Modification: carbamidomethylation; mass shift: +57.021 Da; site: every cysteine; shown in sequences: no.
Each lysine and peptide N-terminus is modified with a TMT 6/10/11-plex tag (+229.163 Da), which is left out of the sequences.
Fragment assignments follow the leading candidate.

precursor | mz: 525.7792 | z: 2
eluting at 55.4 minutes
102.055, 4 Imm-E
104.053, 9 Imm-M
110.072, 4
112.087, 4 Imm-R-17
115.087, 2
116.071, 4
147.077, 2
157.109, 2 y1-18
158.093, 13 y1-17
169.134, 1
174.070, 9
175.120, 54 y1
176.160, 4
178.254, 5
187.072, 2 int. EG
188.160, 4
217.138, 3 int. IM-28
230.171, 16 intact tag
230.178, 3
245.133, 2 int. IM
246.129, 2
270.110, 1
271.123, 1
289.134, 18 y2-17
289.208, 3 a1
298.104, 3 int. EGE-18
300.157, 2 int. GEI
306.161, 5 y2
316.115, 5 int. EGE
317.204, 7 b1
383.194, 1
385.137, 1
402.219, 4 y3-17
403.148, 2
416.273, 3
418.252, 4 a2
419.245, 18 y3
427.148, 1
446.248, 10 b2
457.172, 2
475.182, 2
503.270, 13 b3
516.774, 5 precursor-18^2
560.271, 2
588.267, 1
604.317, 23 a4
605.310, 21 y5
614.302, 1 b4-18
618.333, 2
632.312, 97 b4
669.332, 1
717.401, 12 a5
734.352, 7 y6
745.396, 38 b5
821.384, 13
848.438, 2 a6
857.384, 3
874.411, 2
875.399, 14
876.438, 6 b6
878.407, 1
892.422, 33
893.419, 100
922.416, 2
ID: SEGEIMR 98%
PTMs: only the fixed ones; Elemental formula: C40[13C]4H76N11[15N]O15S; Backbone bonds with an ion: 6 of 6; Species: Desulfitobacterium hafniense; Precursor neutral mass: 1049.544 Da; Order not fixed by the main ion series: none

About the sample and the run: Origin (species): Desulfitobacterium hafniense DCB-2. Conditions of this sample: strain: DCB-2; material: cells; extract: OFF-Gel peptide fraction; fraction: 02. Protein cleavage by trypsin. The spectra come from Orbitrap Fusion Lumos, and fragmentation was by HCD.